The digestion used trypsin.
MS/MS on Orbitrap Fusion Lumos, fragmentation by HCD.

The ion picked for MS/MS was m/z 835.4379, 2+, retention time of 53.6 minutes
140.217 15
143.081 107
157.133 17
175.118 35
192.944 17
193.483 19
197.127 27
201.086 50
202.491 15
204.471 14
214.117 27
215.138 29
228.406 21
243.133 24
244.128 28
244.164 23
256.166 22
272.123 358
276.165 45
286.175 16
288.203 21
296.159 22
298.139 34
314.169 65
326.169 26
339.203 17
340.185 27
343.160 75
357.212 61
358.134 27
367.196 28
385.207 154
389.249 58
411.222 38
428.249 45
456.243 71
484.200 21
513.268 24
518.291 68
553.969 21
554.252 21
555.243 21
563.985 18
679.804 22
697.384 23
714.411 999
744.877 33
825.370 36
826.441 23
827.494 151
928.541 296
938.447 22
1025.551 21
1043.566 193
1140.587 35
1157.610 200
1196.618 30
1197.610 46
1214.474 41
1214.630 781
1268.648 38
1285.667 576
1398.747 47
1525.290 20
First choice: AAELAGNDTIPVEITR
P(correct): 99%
Mods: none
Calculated mass: 1668.8683 Da
Mass error: -4.2 ppm
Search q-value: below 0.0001
Residues whose order the peaks leave open: P11-V12
Peak identities:
- b2, 143.081
- y1, 175.118
- internal PV, 197.127
- internal AE, 201.086
- internal TI, 215.138
- internal EL, 243.133
- a3, 244.128
- b3, 272.123
- y2, 276.165
- internal AEL-H2O, 296.159
- internal AEL, 314.169
- internal PVE, 326.169
- a4, 357.212
- internal AGND, 358.134
- b4-H2O, 367.196
- b4, 385.207
- y3, 389.249
- a5, 428.249
- b5, 456.243
- b6, 513.268
- y4, 518.291
- y6-NH3, 697.384
- y6, 714.411
- b9-H2O, 825.370
- y7, 827.494
- y8, 928.541
- b10-H2O, 938.447
- y9-H2O, 1025.551
- y9, 1043.566
- y10-NH3, 1140.587
- y10, 1157.610
- y11-H2O, 1196.618
- y11-NH3, 1197.610
- y11, 1214.630
- y12-NH3, 1268.648
- y12, 1285.667
- y13, 1398.747